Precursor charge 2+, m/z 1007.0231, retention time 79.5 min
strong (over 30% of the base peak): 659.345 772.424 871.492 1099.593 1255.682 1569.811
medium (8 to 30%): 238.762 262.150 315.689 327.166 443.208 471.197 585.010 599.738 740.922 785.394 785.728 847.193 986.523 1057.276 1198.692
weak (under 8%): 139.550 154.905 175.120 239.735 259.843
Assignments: 175.120 -> y1 +R; 262.150 -> y2 +S; 659.345 -> y6; 772.424 -> y7 +L; 871.492 -> y8 +V; 986.523 -> y9 +D; 1099.593 -> y10 +I; 1198.692 -> y11 +V; 1255.682 -> y12 +G; 1569.811 -> y15 +PGC(+57.02); 785.394 -> y15++; 327.166 -> int(TAPG); 471.197 -> int(PGC(+57.02)GV)
First choice: VTATAPGC(+57.02)GVIDVLPNSVSR
Confidence in the match: 99%
Calculated monoisotopic mass: 2012.0361 Da | Mass error: -2.2 ppm | Matched intensity: 79% | Cleavages seen: 10 of 19 | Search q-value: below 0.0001 | Observed mass: 2012.032 Da

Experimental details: Species of origin: Saccharomyces cerevisiae. Sample details: strain: S288c (ATCC 204508); material: tryptic digest of whole cells with spiked-in protein digests; spike-in mixture: sample 1. The sample was digested using trypsin. The instrument was Q Exactive, and the fragmentation method was HCD.